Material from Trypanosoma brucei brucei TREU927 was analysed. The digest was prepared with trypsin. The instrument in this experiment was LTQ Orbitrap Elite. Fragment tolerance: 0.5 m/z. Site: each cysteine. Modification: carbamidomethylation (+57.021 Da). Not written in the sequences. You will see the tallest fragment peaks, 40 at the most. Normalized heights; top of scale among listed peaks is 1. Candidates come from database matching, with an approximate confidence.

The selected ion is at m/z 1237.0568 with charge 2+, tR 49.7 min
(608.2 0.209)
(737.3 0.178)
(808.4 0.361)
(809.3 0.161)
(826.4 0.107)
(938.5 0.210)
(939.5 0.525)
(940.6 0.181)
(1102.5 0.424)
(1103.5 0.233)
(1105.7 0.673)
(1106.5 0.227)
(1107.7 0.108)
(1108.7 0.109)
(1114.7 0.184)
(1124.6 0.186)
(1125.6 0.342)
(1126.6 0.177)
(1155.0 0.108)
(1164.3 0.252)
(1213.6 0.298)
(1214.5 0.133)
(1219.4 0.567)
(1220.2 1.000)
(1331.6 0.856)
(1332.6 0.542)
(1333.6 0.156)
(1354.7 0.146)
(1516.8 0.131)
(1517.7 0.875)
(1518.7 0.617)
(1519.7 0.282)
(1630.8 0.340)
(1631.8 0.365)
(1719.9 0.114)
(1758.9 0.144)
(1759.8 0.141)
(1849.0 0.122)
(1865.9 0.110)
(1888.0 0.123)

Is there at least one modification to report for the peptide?
Nope.

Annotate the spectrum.
608.2 [y_5]; 737.3 [y_6]; 808.4 [y_7]; 809.3 [y_7+i]; 826.4 [b_7-NH3]; 938.5 [b_8-H2O]; 939.5 [y_8]; 940.6 [y_8+i]; 1102.5 [y_9]; 1103.5 [y_9+i]; 1114.7 [a_9]; 1124.6 [b_9-H2O]; 1125.6 [b_9-NH3]; 1126.6 [b_9-NH3+i]; 1164.3 [b_19²⁺ or y_19-H2O²⁺]; 1213.6 [y_10-NH3]; 1214.5 [y_10-NH3+i]; 1331.6 [y_11]; 1332.6 [y_11+i]; 1354.7 [b_11-NH3]; 1516.8 [b_12-H2O]; 1517.7 [y_12]; 1518.7 [y_12+i]; 1630.8 [y_13]; 1631.8 [y_13+i]; 1719.9 [b_14-NH3]; 1758.9 [y_14]; 1759.8 [y_14+i]; 1865.9 [b_15]; 1888.0 [y_15]

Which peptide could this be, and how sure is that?
QKEEAEQLWTQYMAECSDVK
How sure: 0.99
Other contenders: none in contention

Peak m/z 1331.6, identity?
You are looking at y_11 at m/z 1331.6, which corresponds to the last 11 residues (TQYMAECSDVK), charge 1+.